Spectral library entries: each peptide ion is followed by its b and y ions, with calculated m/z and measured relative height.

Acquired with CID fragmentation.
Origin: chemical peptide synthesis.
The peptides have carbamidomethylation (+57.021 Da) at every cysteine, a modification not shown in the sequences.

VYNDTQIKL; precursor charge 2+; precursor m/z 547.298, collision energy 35
260.197, 300 (y2)
263.139, 260 (b2)
373.281, 80 (y3)
377.182, 60 (b3)
416.232, 20 (y7^2)
481.751, 150 (b8^2)
492.209, 80 (b4)
497.764, 110 (y8^2)
501.340, 50 (y4)
593.257, 30 (b5)
602.387, 100 (y5)
717.414, 190 (y6)
721.315, 90 (b6)
831.457, 1000 (y7)
834.399, 470 (b7)
962.494, 80 (b8)
994.520, 80 (y8)

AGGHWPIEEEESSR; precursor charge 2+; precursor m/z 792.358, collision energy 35
323.146, 60 (b4)
349.183, 10 (y3)
478.226, 20 (y4)
509.226, 330 (b5)
606.278, 10 (b6)
607.268, 30 (y5)
631.288, 50 (y10^2)
699.818, 70 (y11^2)
719.362, 40 (b7)
728.329, 40 (y12^2)
736.311, 50 (y6)
756.839, 10 (y13^2)
848.405, 30 (b8)
865.353, 40 (y7)
977.448, 20 (b9)
978.437, 30 (y8)
1075.490, 1000 (y9)
1106.490, 20 (b10)
1235.533, 20 (b11)
1261.570, 180 (y10)

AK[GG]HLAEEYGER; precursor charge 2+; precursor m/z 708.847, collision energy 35
304.162, 40 (y2)
314.182, 170 (b2)
361.183, 120 (y3)
427.188, 10 (y7^2)
451.241, 160 (b3)
524.246, 360 (y4)
528.759, 20 (b8^2)
552.259, 850 (y9^2)
564.325, 310 (b4)
621.791, 20 (b10^2)
635.362, 280 (b5)
653.289, 280 (y5)
673.328, 230 (y10^2)
764.405, 190 (b6)
782.332, 390 (y6)
853.369, 970 (y7)
893.448, 190 (b7)
966.453, 640 (y8)
1056.511, 110 (b8)
1103.512, 1000 (y9)
1113.532, 20 (b9)
1242.575, 70 (b10)

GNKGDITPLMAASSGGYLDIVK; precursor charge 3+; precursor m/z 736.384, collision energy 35
246.181, 50 (y2)
300.167, 20 (b3)
357.188, 20 (b4)
359.265, 60 (y3)
448.745, 30 (b9^2)
472.215, 160 (b5)
474.292, 330 (y4)
476.261, 70 (y9^2)
514.266, 120 (b10^2)
519.777, 20 (y10^2)
549.784, 230 (b11^2)
555.295, 50 (y11^2)
585.299, 570 (b6)
587.376, 190 (y5)
590.814, 60 (y12^2)
628.819, 310 (b13^2)
656.334, 70 (y13^2)
672.335, 470 (b14^2)
686.347, 220 (b7)
700.846, 370 (b15^2)
712.876, 60 (y14^2)
729.356, 40 (b16^2)
750.440, 180 (y6)
761.403, 150 (y15^2)
783.400, 30 (b8)
807.461, 540 (y7)
810.888, 210 (b17^2)
811.927, 120 (y16^2)
864.483, 870 (y8)
867.430, 520 (b18^2)
868.469, 70 (y17^2)
896.484, 80 (b9)
924.943, 260 (b19^2)
925.982, 60 (y18^2)
951.515, 400 (y9)
954.493, 50 (y19^2)
981.485, 280 (b20^2)
1018.540, 30 (y20^2)
1027.524, 70 (b10)
1031.020, 1000 (b21^2)
1038.547, 410 (y10)
1098.561, 70 (b11)
1109.584, 130 (y11)
1169.598, 60 (b12)
1180.621, 40 (y12)

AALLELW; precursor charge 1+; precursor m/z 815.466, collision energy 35
256.166, 20 (b3)
318.181, 20 (y2)
369.250, 60 (b4)
447.224, 30 (y3)
498.292, 350 (b5)
560.308, 30 (y4)
611.376, 1000 (b6)
673.392, 50 (y5)

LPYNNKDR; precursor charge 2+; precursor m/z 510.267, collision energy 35
175.119, 70 (y1)
211.144, 40 (b2)
290.146, 10 (y2)
323.667, 10 (y5^2)
374.207, 30 (b3)
405.199, 180 (y6^2)
418.241, 40 (y3)
423.211, 10 (b7^2)
453.725, 1000 (y7^2)
488.250, 40 (b4)
532.284, 30 (y4)
646.327, 60 (y5)
730.388, 30 (b6)
809.390, 160 (y6)
845.415, 40 (b7)
906.443, 70 (y7)

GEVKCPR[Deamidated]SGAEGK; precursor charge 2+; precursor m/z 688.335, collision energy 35
204.134, 40 (y2)
286.140, 30 (b3)
333.177, 20 (y3)
414.235, 60 (b4)
461.235, 60 (y5)
481.722, 50 (y9^2)
545.769, 220 (y10^2)
548.267, 410 (y6)
574.265, 960 (b5)
586.772, 190 (b11^2)
595.303, 1000 (y11^2)
615.283, 20 (b12^2)
659.825, 60 (y12^2)
671.318, 110 (b6)
705.353, 20 (y7)
802.405, 490 (y8)
828.403, 20 (b7)
915.435, 30 (b8)
962.436, 390 (y9)
972.457, 10 (b9)
1043.494, 20 (b10)
1090.531, 40 (y10)
1172.536, 80 (b11)
1229.558, 20 (b12)

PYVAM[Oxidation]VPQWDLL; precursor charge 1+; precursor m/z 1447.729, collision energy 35
546.292, 40 (y4)
578.264, 140 (b5)
677.333, 700 (b6)
771.404, 1000 (y6)
774.385, 60 (b7)
870.472, 210 (y7)
902.444, 120 (b8)
1017.507, 110 (y8)
1088.544, 420 (y9)
1187.613, 70 (y10)
1203.550, 530 (b10)
1316.634, 970 (b11)
1350.676, 20 (y11)

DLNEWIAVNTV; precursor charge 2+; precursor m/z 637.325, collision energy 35
219.134, 22 (y2)
229.118, 22 (b2)
333.177, 337 (y3)
343.161, 33 (b3)
432.245, 65 (y4)
472.204, 109 (b4)
503.282, 652 (y5)
616.366, 207 (y6)
658.283, 163 (b5)
771.367, 1000 (b6)
802.446, 76 (y7)
842.404, 196 (b7)
931.488, 22 (y8)
941.473, 946 (b8)
1045.531, 22 (y9)
1055.516, 54 (b9)
1156.563, 87 (b10)

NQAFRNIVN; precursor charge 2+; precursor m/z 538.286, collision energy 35
232.129, 170 (y2)
243.109, 210 (b2)
314.146, 130 (b3)
345.213, 20 (y3)
366.183, 50 (b6^2)
381.716, 30 (y6^2)
417.235, 70 (y7^2)
422.725, 440 (b7^2)
459.256, 70 (y4)
461.214, 130 (b4)
472.259, 1000 (b8^2)
481.264, 160 (y8^2)
615.357, 150 (y5)
617.315, 140 (b5)
731.358, 70 (b6)
762.426, 210 (y6)
833.463, 490 (y7)
844.442, 590 (b7)
943.511, 760 (b8)

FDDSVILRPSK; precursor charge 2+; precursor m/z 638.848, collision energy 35
234.145, 30 (y2)
263.103, 80 (b2)
300.695, 10 (y5^2)
331.198, 280 (y3)
357.237, 30 (y6^2)
378.130, 140 (b3)
406.771, 30 (y7^2)
450.287, 170 (y8^2)
465.162, 90 (b4)
473.753, 20 (b8^2)
487.299, 430 (y4)
507.801, 690 (y9^2)
522.280, 20 (b9^2)
564.230, 130 (b5)
565.314, 150 (y10^2)
600.383, 630 (y5)
677.314, 60 (b6)
713.467, 1000 (y6)
790.398, 40 (b7)
812.535, 220 (y7)
899.567, 170 (y8)
946.499, 440 (b8)
1014.594, 110 (y9)
1129.621, 30 (y10)
1130.584, 50 (b10)